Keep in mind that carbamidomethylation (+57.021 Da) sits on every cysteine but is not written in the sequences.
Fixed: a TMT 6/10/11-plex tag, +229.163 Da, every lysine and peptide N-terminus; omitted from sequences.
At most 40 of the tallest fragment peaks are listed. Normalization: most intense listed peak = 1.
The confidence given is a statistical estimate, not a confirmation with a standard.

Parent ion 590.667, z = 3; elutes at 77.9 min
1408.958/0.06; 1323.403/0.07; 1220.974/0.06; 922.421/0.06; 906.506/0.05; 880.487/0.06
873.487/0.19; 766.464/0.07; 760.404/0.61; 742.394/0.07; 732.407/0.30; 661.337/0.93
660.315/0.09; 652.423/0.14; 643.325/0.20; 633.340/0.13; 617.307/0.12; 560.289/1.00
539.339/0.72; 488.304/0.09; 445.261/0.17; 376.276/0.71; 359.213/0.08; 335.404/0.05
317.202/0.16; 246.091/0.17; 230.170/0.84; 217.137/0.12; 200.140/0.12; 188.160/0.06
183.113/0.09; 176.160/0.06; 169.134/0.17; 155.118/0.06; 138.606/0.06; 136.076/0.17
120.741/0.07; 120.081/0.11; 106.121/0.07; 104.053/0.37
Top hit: SQDTVLMNLYK
Probability: 0.99
Calculated monoisotopic mass: 1768.9799 Da
Matched intensity: 80%
Cleavages seen: 10 of 10
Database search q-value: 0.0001
Order not shown by the fragments: none
Explained peaks: Imm-M (104.053) | Imm-Y (136.076) | whole tag (230.170) | internal-MN (246.091) | b1 (317.202) | y1 (376.276) | b2 (445.261) | y2 (539.339) | b3 (560.289) | a4 (633.340) | b4-H2O (643.325) | y3 (652.423) | b4 (661.337) | a5 (732.407) | b5-H2O (742.394) | b5 (760.404) | y4 (766.464) | b6 (873.487) | y5-NH3 (880.487)

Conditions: Sample organism: Homo sapiens. Recorded for this sample: strain: HEK293; material: cell lysate; treatment: anti-myc co-immunoprecipitation (PMP22 bait); extract: anti-myc immunoprecipitate; method: TMT 6-plex, MudPIT LC-MS/MS. The digesting enzyme was trypsin. The fragmentation method was HCD.